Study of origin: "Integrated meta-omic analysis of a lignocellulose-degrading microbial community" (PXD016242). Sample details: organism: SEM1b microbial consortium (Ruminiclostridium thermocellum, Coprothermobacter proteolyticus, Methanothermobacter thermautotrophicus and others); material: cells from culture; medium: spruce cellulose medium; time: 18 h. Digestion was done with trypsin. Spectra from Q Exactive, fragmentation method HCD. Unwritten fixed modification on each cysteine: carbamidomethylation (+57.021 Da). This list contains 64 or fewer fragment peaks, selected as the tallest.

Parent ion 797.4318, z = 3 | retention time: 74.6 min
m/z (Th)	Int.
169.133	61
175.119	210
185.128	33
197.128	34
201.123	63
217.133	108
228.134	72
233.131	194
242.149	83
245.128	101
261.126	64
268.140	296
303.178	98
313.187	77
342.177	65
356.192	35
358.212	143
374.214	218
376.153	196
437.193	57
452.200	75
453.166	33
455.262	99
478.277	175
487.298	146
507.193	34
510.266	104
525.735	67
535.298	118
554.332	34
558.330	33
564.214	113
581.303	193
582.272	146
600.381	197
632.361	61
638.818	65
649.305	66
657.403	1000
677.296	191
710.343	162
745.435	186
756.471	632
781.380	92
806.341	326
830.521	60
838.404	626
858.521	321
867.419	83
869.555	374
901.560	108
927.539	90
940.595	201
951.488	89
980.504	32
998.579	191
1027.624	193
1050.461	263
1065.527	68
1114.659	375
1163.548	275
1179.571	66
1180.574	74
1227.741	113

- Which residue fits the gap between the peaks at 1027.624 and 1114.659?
  The gap is 87.035, which matches serine (S), residue mass 87.032.

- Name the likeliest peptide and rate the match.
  {"M(ox)IDMGIEPFLLSSALVGLIAQR": "very strong"}

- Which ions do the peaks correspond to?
  y1 at 175.12 | y2 at 303.18 | y3 at 374.21 | y4 at 487.30 | y5 at 600.38 | y6 at 657.40 | y7 at 756.47 | y8 at 869.56 | y9 at 940.60 | y10 at 1027.62 | y11 at 1114.66 | y12 at 1227.74 | b2 at 261.13 | b3 at 376.15 | b4 at 507.19 | b5 at 564.21 | b6 at 677.30 | b7 at 806.34 | b9 at 1050.46 | b10 at 1163.55 | b2-CH4SO at 197.13 | a2 at 233.13 | a6 at 649.31 | int(AL) at 185.13 | int(LS) at 201.12 | int(PF-CO) at 217.13 | int(PF) at 245.13 | int(IAQ) at 313.19 | int(PFL) at 358.21 | int(PFLLS) at 558.33

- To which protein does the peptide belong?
  Type II secretion system protein E (Cthe_1107, A3DEG0, Acetivibrio thermocellus), residues 652 to 673.

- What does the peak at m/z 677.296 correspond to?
  mz=677.296; ion=b6; description=the first 6 residues (MIDMGI), charge 1+

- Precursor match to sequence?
  The calculated m/z is 797.4323, so the error is -0.6 ppm.